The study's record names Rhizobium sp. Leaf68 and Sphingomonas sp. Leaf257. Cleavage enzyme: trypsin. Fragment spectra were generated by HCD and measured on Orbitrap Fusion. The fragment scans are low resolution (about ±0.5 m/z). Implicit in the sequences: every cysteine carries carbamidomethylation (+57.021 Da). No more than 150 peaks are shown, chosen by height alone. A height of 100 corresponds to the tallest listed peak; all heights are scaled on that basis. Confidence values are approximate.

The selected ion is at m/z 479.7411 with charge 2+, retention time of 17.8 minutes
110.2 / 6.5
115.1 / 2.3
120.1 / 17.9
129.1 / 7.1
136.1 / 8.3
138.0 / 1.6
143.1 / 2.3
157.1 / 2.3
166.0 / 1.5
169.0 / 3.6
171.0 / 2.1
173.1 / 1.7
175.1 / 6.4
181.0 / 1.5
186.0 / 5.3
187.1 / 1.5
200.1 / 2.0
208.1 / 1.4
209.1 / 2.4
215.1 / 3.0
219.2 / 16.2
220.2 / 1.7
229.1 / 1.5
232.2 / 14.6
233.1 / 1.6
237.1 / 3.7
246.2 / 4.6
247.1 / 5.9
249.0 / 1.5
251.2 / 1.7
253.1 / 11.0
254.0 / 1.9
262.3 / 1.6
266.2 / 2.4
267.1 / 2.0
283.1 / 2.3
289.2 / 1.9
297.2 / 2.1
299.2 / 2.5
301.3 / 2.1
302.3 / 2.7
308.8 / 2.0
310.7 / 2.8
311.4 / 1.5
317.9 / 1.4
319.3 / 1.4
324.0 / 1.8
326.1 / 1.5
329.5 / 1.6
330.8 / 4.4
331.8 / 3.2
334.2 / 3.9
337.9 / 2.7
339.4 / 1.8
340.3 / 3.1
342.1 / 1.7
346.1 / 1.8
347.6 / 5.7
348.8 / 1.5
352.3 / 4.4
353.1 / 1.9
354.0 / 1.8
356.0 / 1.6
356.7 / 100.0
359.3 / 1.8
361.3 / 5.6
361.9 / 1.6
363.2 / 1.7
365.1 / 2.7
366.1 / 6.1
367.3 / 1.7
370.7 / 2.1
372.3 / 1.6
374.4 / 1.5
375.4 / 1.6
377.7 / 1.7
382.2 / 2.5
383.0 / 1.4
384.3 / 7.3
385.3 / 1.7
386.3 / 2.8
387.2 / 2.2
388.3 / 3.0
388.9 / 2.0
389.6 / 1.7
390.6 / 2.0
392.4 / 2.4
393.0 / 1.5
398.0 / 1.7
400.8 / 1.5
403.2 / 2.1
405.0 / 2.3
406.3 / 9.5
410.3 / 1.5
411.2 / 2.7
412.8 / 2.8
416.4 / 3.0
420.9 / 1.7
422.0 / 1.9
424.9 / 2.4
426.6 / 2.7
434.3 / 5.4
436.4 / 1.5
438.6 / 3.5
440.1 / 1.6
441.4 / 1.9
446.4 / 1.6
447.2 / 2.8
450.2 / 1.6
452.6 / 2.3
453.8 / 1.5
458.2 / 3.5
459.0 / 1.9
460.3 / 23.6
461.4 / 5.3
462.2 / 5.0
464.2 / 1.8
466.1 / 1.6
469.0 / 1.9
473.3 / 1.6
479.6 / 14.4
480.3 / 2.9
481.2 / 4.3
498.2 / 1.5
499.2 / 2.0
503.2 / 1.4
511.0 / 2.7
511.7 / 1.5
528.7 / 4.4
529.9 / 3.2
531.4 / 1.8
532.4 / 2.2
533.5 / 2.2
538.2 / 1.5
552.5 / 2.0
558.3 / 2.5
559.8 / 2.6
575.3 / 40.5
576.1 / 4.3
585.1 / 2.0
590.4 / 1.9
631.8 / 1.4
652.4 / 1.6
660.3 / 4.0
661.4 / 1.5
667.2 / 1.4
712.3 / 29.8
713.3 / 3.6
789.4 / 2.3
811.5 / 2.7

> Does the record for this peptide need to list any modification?
No, nothing to report.

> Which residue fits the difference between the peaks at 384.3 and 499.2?
The interval measures 114.9 and matches aspartate (D), residue mass 115.0.

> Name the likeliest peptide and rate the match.
FVHDVEGR, 99%

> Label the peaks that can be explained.
175.1 -> y(1); 232.2 -> y(2); 361.3 -> y(3); 460.3 -> y(4); 575.3 -> y(5); 712.3 -> y(6); 356.7 -> y(6) 2+; 811.5 -> y(7); 406.3 -> y(7) 2+; 247.1 -> b(2); 384.3 -> b(3); 499.2 -> b(4); 157.1 -> y(1)-H2O; 558.3 -> y(5)-NH3; 366.1 -> b(3)-H2O; 219.2 -> a(2); 367.3 -> b(3)-H2O iso1; 385.3 -> b(3) iso1; 461.4 -> y(4) iso1; 576.1 -> y(5) iso1; 713.3 -> y(6) iso1

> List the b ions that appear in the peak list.
b2, b3 and b4.

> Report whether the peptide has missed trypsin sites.
No missed sites.

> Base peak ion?
For m/z 356.7, the assignment is y(6) 2+: the last 6 residues (HDVEGR), charge 2+.

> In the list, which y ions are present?
y1, y2, y3, y4, y5, y6 and y7.